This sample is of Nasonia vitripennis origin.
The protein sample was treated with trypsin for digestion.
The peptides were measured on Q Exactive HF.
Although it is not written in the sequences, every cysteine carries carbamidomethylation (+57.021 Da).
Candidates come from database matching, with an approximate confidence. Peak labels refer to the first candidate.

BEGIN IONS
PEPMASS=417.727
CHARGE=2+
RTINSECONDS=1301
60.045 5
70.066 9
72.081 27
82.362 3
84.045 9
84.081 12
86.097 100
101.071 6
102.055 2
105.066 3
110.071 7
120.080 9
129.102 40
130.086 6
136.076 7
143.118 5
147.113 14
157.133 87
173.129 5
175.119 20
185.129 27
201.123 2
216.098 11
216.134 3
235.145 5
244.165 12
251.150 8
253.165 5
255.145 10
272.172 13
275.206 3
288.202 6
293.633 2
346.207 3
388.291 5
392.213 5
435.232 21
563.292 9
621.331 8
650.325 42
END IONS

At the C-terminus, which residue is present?
The residue is arginine (R).

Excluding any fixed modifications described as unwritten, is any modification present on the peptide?
The answer is no.

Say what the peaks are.
175.119: y1+ +R
272.172: y2+ +P
435.232: y3+ +Y
650.325: y5+ +SQ
185.129: b2+ +AL
255.145: y2-NH3+
157.133: a2+
244.165: a3+
173.129: int. LS-CO
201.123: int. LS
216.098: int. SQ
60.045: immonium S
70.066: immonium P
84.045: immonium Q-NH3
86.097: immonium L/I
101.071: immonium Q
136.076: immonium Y

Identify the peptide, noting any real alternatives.
ALSQYPR
Estimated confidence: 0.95
Close rivals: none

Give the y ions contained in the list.
y1, y2, y3 and y5.

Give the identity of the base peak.
m/z: 86.097 | Ion: immonium L/I | Description: the immonium ion of leucine or isoleucine